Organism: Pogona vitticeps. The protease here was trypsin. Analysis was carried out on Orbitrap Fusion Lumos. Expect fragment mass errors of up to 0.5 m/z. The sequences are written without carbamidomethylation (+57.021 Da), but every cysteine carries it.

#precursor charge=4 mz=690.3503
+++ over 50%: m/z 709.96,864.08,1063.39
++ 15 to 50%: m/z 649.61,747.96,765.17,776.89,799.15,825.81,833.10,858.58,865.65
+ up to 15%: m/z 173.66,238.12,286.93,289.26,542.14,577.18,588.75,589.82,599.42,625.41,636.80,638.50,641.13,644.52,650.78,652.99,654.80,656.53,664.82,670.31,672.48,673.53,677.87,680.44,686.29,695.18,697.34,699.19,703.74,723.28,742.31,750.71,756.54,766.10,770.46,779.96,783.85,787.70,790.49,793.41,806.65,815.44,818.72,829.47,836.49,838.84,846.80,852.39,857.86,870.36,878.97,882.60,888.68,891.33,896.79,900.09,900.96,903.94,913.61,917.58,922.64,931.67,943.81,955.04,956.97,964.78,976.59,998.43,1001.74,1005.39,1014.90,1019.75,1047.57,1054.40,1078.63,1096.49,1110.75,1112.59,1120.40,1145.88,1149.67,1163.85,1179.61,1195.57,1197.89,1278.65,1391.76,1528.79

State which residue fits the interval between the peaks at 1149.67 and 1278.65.
The gap equals 128.98 and corresponds to glutamate (E), which has a residue mass of 129.04.

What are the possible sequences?
AVDFSNPTQAAKHIEAFVEDKSTPR
Probability correct: 99%
Alternative assignments: nothing close

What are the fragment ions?
765.17 -> y(13)²⁺, 900.09 -> y(16)²⁺, 913.61 -> y(8)-H2O, 931.67 -> y(8), 1014.90 -> y(18)²⁺, 1063.39 -> y(19)²⁺, 1078.63 -> y(9), 1120.40 -> y(20)²⁺, 1149.67 -> y(10), 1163.85 -> y(21)²⁺, 1278.65 -> y(11), 1391.76 -> y(12), 1528.79 -> y(13)

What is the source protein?
Angiotensinogen (AGT, A0ABM5FWP4), residues 209 to 233.

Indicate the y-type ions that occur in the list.
y8, y9, y10, y11, y12, y13, y16, y18, y19, y20 and y21.

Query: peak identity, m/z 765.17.
Ion y(13)²⁺ is the peak at m/z 765.17: the last 13 residues (HIEAFVEDKSTPR), charge 2+.

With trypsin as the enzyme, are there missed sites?
Missed cleavages: 2; C-terminal to K12 and K21.